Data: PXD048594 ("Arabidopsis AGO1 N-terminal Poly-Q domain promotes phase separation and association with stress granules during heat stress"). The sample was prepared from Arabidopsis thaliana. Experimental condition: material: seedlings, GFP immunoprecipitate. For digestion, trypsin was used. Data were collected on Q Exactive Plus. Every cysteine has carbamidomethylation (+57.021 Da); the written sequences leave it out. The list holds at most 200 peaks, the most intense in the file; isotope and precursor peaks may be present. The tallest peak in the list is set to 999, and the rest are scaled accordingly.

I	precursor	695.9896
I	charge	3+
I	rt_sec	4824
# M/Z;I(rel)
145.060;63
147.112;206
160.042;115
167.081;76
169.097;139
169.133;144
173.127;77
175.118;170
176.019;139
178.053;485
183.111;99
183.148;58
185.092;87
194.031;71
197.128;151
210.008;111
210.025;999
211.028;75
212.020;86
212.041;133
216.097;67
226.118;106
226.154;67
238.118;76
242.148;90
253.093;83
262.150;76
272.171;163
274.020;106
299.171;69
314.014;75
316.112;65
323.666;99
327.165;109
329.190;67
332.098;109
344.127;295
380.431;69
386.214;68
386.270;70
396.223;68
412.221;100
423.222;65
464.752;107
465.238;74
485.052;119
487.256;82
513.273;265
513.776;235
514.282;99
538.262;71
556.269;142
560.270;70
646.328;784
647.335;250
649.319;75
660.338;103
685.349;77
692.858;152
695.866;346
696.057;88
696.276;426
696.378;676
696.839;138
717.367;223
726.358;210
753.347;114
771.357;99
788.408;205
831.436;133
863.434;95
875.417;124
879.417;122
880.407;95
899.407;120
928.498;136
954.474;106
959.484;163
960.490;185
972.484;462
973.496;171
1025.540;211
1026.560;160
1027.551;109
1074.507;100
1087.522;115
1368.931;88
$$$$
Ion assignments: y1 +R (175.118), y2 +P (272.171), y3 +N (386.214), y5 +PY (646.328), y5++ (323.666), y6 +A (717.367), y7 +A (788.408), y9 +PS (972.484), y10 +D (1087.522), b2 +SG (145.060), b3 +A (216.097), b5 +PV (412.221), b7 +GS (556.269), b9 +SQ (771.357), y9-H2O (954.474), b7-H2O (538.262), b9-H2O (753.347), internal-GAP (226.118), internal-PSAA (327.165), internal-PMD (344.127), y5 M+1 (647.335)
Hits:
#1 SGAPVGSSQPMDPSAAPYNPR - 0.90
Modifications: none
Elemental formula: C88H136N26O31S
Calculated monoisotopic mass: 2084.9586 Da
Precursor mass error: -5.5 ppm
Explained intensity: 28%
Cleavages seen: 13 of 20
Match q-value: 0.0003
Measured neutral mass: 2084.947 Da